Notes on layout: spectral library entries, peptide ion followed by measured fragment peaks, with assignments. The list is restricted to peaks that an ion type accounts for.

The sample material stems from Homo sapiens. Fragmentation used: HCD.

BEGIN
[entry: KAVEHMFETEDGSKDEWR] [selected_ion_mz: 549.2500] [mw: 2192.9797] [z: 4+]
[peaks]
[1222.535, 0.23] "y10"
[1121.489, 0.14] "y9"
[992.446, 0.29] "y8"
[948.401, 0.13] "y15^2+"
[883.875, 0.13] "y14^2+"
[877.415, 0.36] "y7"
[815.337, 0.45] "y13^2+"
[749.825, 1.00] "y12^2+"
[740.820, 0.15] "y12-H2O^2+"
[733.361, 0.23] "y5"
[696.345, 0.18] "b6"
[689.300, 0.95] "y17^3+"
[676.289, 0.74] "y11^2+"
[667.288, 0.37] "y11-H2O^2+"
[665.623, 0.32] "y16^3+"
[659.293, 0.13] "b11^2+"
[632.600, 0.13] "y15^3+"
[611.769, 0.52] "y10^2+"
[605.267, 0.79] "y4"
[589.589, 0.24] "y14^3+"
[565.308, 0.77] "b5"
[545.247, 0.65] "precursor-NH3^4+ M+1"
[544.996, 1.00] "precursor-NH3^4+"
[496.724, 0.43] "y8^2+"
[490.242, 0.39] "y3"
[439.212, 0.89] "y7^2+"
[437.212, 0.15] "int. AVEH"
[428.251, 0.14] "b4"
[411.223, 0.18] "b4-NH3"
[410.701, 0.13] "y6^2+"
[367.184, 0.18] "y5^2+"
[361.198, 0.93] "y2"
[340.163, 0.11] "b6-NH3^2+"
[283.157, 0.26] "b5^2+"
[277.118, 0.17] "int. FE"
[274.646, 0.29] "b5-NH3^2+"
[267.108, 0.14] "int. EH"
[183.113, 0.11] "b2-NH3"
[175.119, 0.19] "y1"
[120.081, 0.32] "immonium F"
[110.071, 0.38] "immonium H"
END
Confidence: 0.99

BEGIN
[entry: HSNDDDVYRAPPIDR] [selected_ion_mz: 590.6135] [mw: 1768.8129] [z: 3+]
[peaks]
[816.884, 0.31] "y14^2+"
[773.368, 0.12] "y13^2+"
[668.368, 0.07] "y6"
[658.833, 0.07] "y11^2+"
[601.320, 0.11] "y10^2+"
[597.334, 0.08] "y5"
[584.942, 0.17] "precursor-H2O^3+ M+1"
[584.606, 0.12] "precursor-H2O^3+"
[569.190, 0.03] "b5"
[543.806, 0.18] "y9^2+"
[500.282, 0.03] "y4"
[225.098, 0.13] "b2"
[197.104, 0.03] "a2"
[175.119, 0.31] "y1"
[169.097, 0.03] "int. AP"
[141.102, 0.03] "int. AP-CO"
[136.076, 0.47] "immonium Y"
[110.072, 1.00] "immonium H"
END
Confidence: 0.99

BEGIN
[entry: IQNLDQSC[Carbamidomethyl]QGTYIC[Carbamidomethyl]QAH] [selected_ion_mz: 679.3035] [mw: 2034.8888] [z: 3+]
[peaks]
[1077.470, 0.12] "y9"
[1060.458, 0.23] "y9-NH3"
[949.418, 0.66] "y8"
[931.408, 0.25] "y8-H2O"
[892.398, 0.32] "y7"
[799.391, 0.12] "b7"
[791.347, 0.64] "y6"
[712.365, 0.21] "b6"
[695.329, 0.13] "b6-NH3"
[628.287, 0.62] "y5"
[584.301, 0.23] "b5"
[530.232, 0.13] "y9-H2O^2+"
[515.203, 0.91] "y4"
[471.216, 0.17] "int. QNLD"
[469.279, 0.22] "b4"
[376.128, 0.12] "int. QSC[Carbamidomethyl]"
[360.133, 0.17] "int. C[Carbamidomethyl]QA"
[356.193, 0.45] "b3"
[355.172, 0.20] "y3"
[339.166, 0.14] "b3-NH3"
[338.145, 0.15] "y3-NH3"
[289.097, 0.26] "int. C[Carbamidomethyl]Q"
[248.070, 0.14] "int. SC[Carbamidomethyl]"
[244.092, 0.17] "int. DQ"
[243.109, 0.16] "int. QN"
[242.150, 0.72] "b2"
[227.113, 0.41] "y2"
[225.122, 0.19] "b2-NH3"
[156.076, 0.63] "y1"
[136.076, 1.00] "immonium Y"
[133.043, 0.52] "immonium C(cam)"
[110.072, 0.34] "immonium H"
[101.071, 0.32] "immonium Q"
END
Confidence: 0.99

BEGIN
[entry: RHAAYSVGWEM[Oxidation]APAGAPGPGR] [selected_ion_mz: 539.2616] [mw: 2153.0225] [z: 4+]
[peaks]
[850.449, 0.11] "y10"
[842.423, 0.33] "b8"
[785.403, 0.19] "b7"
[779.412, 0.65] "y9"
[686.329, 0.30] "b6"
[682.360, 0.24] "y8"
[668.321, 0.16] "b6-H2O"
[652.796, 0.14] "b11^2+"
[611.324, 0.37] "y7"
[599.303, 0.13] "b5"
[579.276, 0.22] "b10^2+"
[483.266, 1.00] "y5"
[436.241, 0.14] "b4"
[421.714, 0.11] "b8^2+"
[390.209, 0.13] "y9^2+"
[386.212, 0.22] "y4"
[334.666, 0.13] "b6-H2O^2+"
[329.195, 0.12] "y3"
[297.154, 0.12] "int. APAG"
[242.136, 0.31] "y5^2+"
[175.118, 0.20] "y1"
[159.091, 0.40] "immonium W"
[136.075, 0.35] "immonium Y"
[112.087, 0.11] "immonium R-NH3"
[110.071, 0.18] "immonium H"
END
Confidence: 0.99